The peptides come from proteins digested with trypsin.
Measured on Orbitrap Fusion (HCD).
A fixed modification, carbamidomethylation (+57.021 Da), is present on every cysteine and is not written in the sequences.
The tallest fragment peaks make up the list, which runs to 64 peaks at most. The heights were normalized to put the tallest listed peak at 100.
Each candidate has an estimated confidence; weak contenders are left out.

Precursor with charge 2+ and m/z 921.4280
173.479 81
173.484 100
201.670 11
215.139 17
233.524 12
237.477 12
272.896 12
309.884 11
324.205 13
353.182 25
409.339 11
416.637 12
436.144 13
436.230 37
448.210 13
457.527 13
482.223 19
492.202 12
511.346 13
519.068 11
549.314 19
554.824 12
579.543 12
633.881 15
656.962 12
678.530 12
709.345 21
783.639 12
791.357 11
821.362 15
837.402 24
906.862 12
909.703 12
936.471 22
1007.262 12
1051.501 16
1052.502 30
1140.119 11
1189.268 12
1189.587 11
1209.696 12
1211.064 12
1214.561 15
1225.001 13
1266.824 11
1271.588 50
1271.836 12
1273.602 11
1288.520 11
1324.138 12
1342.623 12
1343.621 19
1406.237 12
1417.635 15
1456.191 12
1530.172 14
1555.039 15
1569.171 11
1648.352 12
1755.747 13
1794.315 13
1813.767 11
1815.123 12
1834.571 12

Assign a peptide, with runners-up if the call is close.
ELQEAGYDVQCIGFGR (prob. 0.99)

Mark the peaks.
a2 = 215.139, b3-18 = 353.182, y4 = 436.230, b4-18 = 482.223, y5 = 549.314, y6 = 709.345, b7 = 791.357, y7 = 837.402, y8 = 936.471, y9 = 1051.501, y10 = 1214.561, y11 = 1271.588, y12 = 1342.623, y12 13C = 1343.621

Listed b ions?
b7.

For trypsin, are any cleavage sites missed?
The peptide contains none.